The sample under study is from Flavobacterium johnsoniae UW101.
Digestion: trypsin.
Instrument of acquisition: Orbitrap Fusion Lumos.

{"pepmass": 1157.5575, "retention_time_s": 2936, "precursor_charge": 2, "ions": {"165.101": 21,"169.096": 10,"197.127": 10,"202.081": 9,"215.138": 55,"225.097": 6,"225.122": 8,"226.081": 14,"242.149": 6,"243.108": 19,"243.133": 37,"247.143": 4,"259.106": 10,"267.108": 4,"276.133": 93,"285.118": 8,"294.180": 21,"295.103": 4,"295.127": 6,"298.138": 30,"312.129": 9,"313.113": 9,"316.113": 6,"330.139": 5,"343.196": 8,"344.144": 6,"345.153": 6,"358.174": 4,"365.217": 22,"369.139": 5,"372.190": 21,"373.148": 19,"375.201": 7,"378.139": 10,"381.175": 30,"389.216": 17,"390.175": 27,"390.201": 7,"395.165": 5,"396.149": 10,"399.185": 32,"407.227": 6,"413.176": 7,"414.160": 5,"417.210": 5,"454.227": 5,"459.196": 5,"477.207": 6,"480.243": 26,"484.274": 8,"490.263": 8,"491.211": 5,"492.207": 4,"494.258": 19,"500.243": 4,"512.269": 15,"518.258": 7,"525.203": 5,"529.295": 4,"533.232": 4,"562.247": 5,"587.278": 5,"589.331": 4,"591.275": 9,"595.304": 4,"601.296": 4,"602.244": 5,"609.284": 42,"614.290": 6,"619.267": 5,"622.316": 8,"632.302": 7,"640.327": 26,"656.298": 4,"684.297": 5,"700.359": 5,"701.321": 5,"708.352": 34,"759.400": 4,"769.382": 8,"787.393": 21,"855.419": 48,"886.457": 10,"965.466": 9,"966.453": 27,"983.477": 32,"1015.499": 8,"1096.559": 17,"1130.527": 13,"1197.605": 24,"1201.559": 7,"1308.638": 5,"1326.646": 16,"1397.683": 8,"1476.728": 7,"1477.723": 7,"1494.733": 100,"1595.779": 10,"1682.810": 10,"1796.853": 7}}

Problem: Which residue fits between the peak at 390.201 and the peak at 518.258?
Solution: Gap of 128.057 observed, consistent with residue mass 128.059 for glutamine (Q).

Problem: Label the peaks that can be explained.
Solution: 294.18 y2 +FK, 365.22 y3 +A, 480.24 y4 +D, 609.28 y5 +E, 708.35 y6 +V, 855.42 y7 +F, 983.48 y8 +Q, 1096.56 y9 +I, 1197.61 y10 +T, 1326.65 y11 +E, 1397.68 y12 +A, 1494.73 y13 +P, 1595.78 y14 +T, 1682.81 y15 +S, 1796.85 y16 +N, 243.13 b2 +EI, 390.20 b3 +F, 518.26 b4 +Q, 632.30 b5 +N, 591.28 y5-H2O, 965.47 y8-H2O, 966.45 y8-NH3, 1308.64 y11-H2O, 1476.73 y13-H2O, 1477.72 y13-NH3, 225.12 b2-H2O, 372.19 b3-H2O, 500.24 b4-H2O, 614.29 b5-H2O, 701.32 b6-H2O, 215.14 a2, 490.26 a4, 169.10 internal PA, 202.08 internal NS, 242.15 internal IQ, 243.11 internal QN, 247.14 internal FV, 276.13 internal FQ, 298.14 internal PAE, 312.13 internal QNS-H2O, 316.11 internal EDA, 330.14 internal QNS, 343.20 internal TIQ, 344.14 internal VED, 375.20 internal QFV, 389.22 internal IFQ, 390.18 internal FQN, 399.19 internal TPAE, 477.21 internal FQNS, 491.21 internal FVED, 512.27 internal PAETI, 640.33 internal PAETIQ

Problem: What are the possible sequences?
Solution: EIFQNSTPAETIQFVEDAFK, probability 99%

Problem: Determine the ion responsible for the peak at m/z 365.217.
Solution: That peak, m/z 365.217, is y3: the last 3 residues (AFK), charge 1+.